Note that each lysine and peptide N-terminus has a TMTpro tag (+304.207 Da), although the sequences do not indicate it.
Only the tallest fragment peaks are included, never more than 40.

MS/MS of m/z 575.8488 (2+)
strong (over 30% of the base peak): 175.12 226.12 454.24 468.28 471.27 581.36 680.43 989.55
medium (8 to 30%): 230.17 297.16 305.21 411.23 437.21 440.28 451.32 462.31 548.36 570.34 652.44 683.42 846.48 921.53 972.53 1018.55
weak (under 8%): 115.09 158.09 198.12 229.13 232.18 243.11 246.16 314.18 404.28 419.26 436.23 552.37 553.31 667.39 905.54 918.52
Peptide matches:
  YLVPQAR: very high, 98%
Modifications: only the fixed ones
Calculated mass: 1149.6831 Da
Mass error: -0.0 ppm
Share of listed intensity explained: 66%
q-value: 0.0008
Taxon: Mus musculus
Neutral mass: 1149.683 Da
Stretches of unproven order: P4-Q5
Assignments: 158.09: y1-NH3 | 175.12: y1 | 198.12: internal PQ-CO | 226.12: internal PQ | 229.13: y2-NH3 | 246.16: y2 | 297.16: internal PQA | 305.21: tag ion | 440.28: a1 | 454.24: y4-NH3 | 468.28: b1 | 471.27: y4 | 553.31: y5-NH3 | 570.34: y5 | 581.36: b2 | 652.44: a3 | 680.43: b3 | 683.42: y6 | 905.54: b5

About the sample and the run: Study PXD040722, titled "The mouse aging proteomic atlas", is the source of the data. Sampled organism(s): Mus musculus. Recorded for this sample: strain: C57BL/6J; genotype: wild type; mixed in run: ages 6, 15, 24 and 30 months. enzyme=trypsin. Mass spectrometer used: Orbitrap Fusion Lumos.